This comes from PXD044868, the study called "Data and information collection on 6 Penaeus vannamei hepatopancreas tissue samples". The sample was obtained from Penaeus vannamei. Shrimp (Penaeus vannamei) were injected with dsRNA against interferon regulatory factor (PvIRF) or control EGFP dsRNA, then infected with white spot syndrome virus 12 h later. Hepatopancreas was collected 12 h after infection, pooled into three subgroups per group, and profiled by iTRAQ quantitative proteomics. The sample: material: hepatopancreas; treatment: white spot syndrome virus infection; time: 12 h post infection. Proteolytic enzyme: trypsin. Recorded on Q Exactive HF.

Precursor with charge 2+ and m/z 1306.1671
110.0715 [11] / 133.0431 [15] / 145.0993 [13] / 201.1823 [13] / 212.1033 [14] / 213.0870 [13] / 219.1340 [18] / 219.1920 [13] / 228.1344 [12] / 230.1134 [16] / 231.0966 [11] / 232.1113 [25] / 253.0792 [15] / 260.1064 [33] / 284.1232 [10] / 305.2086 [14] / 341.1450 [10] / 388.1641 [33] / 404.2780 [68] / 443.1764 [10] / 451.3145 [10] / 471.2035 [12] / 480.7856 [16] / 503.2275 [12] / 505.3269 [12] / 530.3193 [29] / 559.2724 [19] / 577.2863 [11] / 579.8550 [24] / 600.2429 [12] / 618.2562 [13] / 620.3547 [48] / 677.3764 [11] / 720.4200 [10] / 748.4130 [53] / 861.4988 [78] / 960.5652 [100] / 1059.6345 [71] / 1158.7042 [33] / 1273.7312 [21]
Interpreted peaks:
m/z 960.5652: b7+
m/z 861.4988: b6+
m/z 1059.6345: b8+
m/z 404.2780: b1+
m/z 748.4130: b5+
m/z 620.3547: b3+
m/z 388.1641: internal-C[Carbamidomethyl]VQ
m/z 1158.7042: b9+
m/z 260.1064: internal-C[Carbamidomethyl]V
m/z 232.1113: internal-C[Carbamidomethyl]V-CO
m/z 1273.7312: b10+
m/z 559.2724: y5-H2O+
m/z 219.1340: y2+
m/z 230.1134: internal-QT
m/z 133.0431: immonium C(cam)
m/z 212.1033: internal-QT-H2O
m/z 213.0870: internal-TE-H2O
m/z 505.3269: b2+
m/z 228.1344: internal-VQ
m/z 231.0966: internal-TE
m/z 677.3764: b4+
m/z 577.2863: y5+
m/z 720.4200: a5+
Best candidate: [iTRAQ8plex]-VTDGALVVVDC[Carbamidomethyl]VSGVC[Carbamidomethyl]VQTETV 99%
Modified residues: an iTRAQ 8-plex tag on the N-terminus, carbamidomethylation on C11 and carbamidomethylation on C16
Chemical formula: C103[13C]7H187N28[15N]O39S2
Error: +0.3 ppm
Backbone bonds with an ion: 12 of 21
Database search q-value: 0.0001
Observed mass: 2610.320 Da
Order taken from the database: C11-V17, Q18-E20, T21-V22